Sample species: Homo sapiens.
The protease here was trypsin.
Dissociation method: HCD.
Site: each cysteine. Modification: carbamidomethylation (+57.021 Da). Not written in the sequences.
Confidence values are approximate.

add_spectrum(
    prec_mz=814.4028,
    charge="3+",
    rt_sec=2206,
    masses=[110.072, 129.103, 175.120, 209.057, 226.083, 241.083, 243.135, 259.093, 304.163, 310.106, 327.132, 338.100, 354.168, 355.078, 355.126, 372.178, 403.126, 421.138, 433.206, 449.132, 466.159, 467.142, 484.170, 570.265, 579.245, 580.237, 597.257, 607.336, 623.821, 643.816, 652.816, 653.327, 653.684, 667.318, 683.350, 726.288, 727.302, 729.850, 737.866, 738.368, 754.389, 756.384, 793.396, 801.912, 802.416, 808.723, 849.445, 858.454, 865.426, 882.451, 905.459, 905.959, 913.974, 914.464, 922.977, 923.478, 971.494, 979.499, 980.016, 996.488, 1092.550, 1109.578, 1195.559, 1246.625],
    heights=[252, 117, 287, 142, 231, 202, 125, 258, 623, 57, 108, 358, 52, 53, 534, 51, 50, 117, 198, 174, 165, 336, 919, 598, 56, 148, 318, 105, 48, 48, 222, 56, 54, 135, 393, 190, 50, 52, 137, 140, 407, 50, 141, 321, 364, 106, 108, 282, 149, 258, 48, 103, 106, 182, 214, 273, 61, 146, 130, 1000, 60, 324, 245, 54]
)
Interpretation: (pyro)-QNEELEIKNNHLNQAIHEER
Chance of being right: 99%
Modified residues: cyclisation to pyroglutamate on the N-terminus
Molecular formula: C102H161N33O37
Theoretical neutral mass: 2440.1731 Da
Share of listed intensity explained: 84%
Observed mass: 2440.187 Da
Fragment assignments: 110.072 (imm H), 175.120 (y1), 209.057 (b2-17), 226.083 (b2), 241.083 (int(EE-18)), 243.135 (int(EL)), 259.093 (int(EE)), 304.163 (y2), 327.132 (a3), 338.100 (b3-17), 354.168 (int(EEL-18)), 355.126 (b3), 372.178 (int(EEL)), 433.206 (y3), 466.159 (b4-18), 467.142 (b4-17), 484.170 (b4), 570.265 (y4), 579.245 (b5-18), 597.257 (b5), 623.821 (y10^2), 683.350 (y5), 737.866 (y12^2), 738.368 (y12^2+i), 754.389 (y6), 793.396 (y13-17^2), 801.912 (y13^2), 802.416 (y13^2+i), 808.723 (precursor-17^3), 849.445 (y14-18^2), 858.454 (y14^2), 865.426 (y7-17), 882.451 (y7), 913.974 (y15-18^2), 914.464 (y15-17^2), 922.977 (y15^2), 923.478 (y15^2+i), 996.488 (y8), 1092.550 (y9-17), 1109.578 (y9), 1195.559 (b10), 1246.625 (y10)